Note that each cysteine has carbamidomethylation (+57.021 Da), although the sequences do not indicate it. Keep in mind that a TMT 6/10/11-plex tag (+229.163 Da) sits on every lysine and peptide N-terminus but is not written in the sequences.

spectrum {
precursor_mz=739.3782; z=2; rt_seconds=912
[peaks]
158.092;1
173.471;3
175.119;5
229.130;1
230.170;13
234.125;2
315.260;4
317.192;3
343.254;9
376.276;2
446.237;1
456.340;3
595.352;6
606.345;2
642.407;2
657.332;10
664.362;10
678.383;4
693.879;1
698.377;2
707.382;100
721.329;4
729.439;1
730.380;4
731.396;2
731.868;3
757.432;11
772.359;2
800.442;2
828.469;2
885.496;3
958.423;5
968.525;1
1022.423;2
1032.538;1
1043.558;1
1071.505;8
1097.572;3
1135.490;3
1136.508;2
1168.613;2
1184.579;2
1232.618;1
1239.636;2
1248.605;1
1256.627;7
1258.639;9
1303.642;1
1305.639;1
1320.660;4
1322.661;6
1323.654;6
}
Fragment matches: 158.092 [y1-NH3]; 175.119 [y1]; 229.130 [y2-NH3]; 230.170 [whole tag]; 315.260 [a1]; 317.192 [y3]; 343.254 [b1]; 446.237 [y4]; 456.340 [b2]; 642.407 [b4]; 657.332 [y7-CH4SO]; 707.382 [precursor-CH4SO^2+]; 721.329 [y7]; 729.439 [a5]; 730.380 [precursor-H2O^2+]; 757.432 [b5]; 772.359 [y8-CH4SO]; 828.469 [b6]; 885.496 [b7]; 958.423 [y10-CH4SO]; 968.525 [b8-CH4SO]; 1022.423 [y10]; 1032.538 [b8]; 1071.505 [y11-CH4SO]; 1097.572 [b9-CH4SO]; 1168.613 [b10-CH4SO]; 1232.618 [b10]; 1303.642 [b11]
Likeliest peptide: LLGEDAGM[Oxidation]EAAR - 99%
PTMs: oxidation on M8 | Precursor error: -1.8 ppm | Share of listed intensity explained: 71% | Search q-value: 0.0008 | Protein match: Intraflagellar transport protein 122 homolog (IFT122, H9CTG6) | Residues: 1063-1074 | Taxon: Chlamydomonas reinhardtii | Observed mass: 1476.742 Da

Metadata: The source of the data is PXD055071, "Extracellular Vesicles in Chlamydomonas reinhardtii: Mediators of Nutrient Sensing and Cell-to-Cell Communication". The origin of the sample is Chlamydomonas reinhardtii. Recorded for this sample: material: extracellular vesicles from culture medium. Cleaved with trypsin. Fragment spectra were generated by HCD and measured on Orbitrap Fusion.